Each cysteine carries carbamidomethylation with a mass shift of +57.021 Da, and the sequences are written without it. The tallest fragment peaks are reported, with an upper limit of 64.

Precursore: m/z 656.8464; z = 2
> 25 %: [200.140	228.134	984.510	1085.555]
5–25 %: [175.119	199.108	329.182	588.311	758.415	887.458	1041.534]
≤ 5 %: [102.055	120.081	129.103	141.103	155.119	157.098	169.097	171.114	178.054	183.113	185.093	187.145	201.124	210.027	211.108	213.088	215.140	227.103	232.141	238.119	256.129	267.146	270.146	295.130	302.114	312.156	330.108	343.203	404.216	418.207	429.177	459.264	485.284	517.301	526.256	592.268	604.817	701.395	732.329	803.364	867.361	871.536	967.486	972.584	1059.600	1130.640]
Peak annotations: y1 +R at 175.119 | y2 +G at 232.141 | y4 +NI at 459.264 | y5 +E at 588.311 | y6 +L at 701.395 | y7 +G at 758.415 | y8 +E at 887.458 | y9 +P at 984.510 | y10 +T at 1085.555 | b2 +NI at 228.134 | b3 +T at 329.182 | y9-17 at 967.486 | b2-17 at 211.108 | b3-17 at 312.156 | a2 at 200.140 | internal GL at 171.114 | internal IT-28 at 187.145 | internal TP at 199.108 | internal IT at 215.140 | internal PE at 227.103 | imm. E at 102.055
Candidates, best first:
1. NITPEGLENIGR - 0.99
Calculated mass: 1311.6783 Da; Precursor error: -0.0 ppm; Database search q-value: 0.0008; Protein: Histidine biosynthesis trifunctional protein (HIS4, P00815); Residues: 755-766; Measured neutral mass: 1311.678 Da; Residues whose order the peaks leave open: N1-I2, N9-I10

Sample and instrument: The study covers Chlamydomonas reinhardtii and Saccharomyces cerevisiae. Yeast grown in full glucose medium, glass-bead lysis, GFP-Trap pull-down, on-bead trypsin digest, C18 stage tips; 30 cm C18 column, 90 min gradient, Q Exactive HF, data-dependent top15 HCD. The sample: material: cell lysate; medium: full medium with 2% glucose; extract: GFP-Trap co-immunoprecipitation, on-bead tryptic digest. Enzymatic digestion was performed using trypsin. Instrument for these spectra: Q Exactive HF. Where isotope peaks gave a fragment's charge, it was converted to its singly charged m/z.